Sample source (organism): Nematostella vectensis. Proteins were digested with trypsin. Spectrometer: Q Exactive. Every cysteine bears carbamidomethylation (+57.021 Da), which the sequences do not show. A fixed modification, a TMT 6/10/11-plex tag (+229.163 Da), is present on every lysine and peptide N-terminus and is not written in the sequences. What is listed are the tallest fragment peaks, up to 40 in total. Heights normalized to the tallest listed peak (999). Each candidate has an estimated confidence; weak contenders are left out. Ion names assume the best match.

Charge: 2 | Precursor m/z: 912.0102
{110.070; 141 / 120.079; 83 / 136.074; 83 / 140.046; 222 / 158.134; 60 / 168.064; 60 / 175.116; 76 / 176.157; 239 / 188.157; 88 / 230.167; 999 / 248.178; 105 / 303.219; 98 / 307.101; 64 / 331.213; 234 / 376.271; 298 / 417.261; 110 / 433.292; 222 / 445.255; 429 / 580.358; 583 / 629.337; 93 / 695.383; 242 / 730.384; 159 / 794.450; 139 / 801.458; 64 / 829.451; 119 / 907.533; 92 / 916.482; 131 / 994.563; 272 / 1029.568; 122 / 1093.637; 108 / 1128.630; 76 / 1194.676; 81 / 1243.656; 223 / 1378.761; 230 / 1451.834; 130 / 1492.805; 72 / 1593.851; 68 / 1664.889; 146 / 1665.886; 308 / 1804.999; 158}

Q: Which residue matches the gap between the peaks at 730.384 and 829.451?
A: The residue matching the gap of 99.067 is valine (V), residue mass 99.068.

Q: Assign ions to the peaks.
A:
m/z 230.167: intact tag
m/z 580.358: y3
m/z 445.255: b2
m/z 376.271: y1
m/z 994.563: y7
m/z 695.383: y4
m/z 331.213: b1
m/z 1378.761: y11
m/z 1243.656: b10
m/z 433.292: y2
m/z 730.384: b5
m/z 794.450: y5
m/z 916.482: b7
m/z 1029.568: b8
m/z 829.451: b6
m/z 417.261: a2
m/z 1093.637: y8
m/z 303.219: a1
m/z 629.337: b4
m/z 907.533: y6
m/z 120.079: F immonium
m/z 1194.676: y9
m/z 1128.630: b9
m/z 1492.805: y12
m/z 801.458: a6

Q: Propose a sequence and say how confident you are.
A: TNPSTVSLVDFGK
How sure: 0.99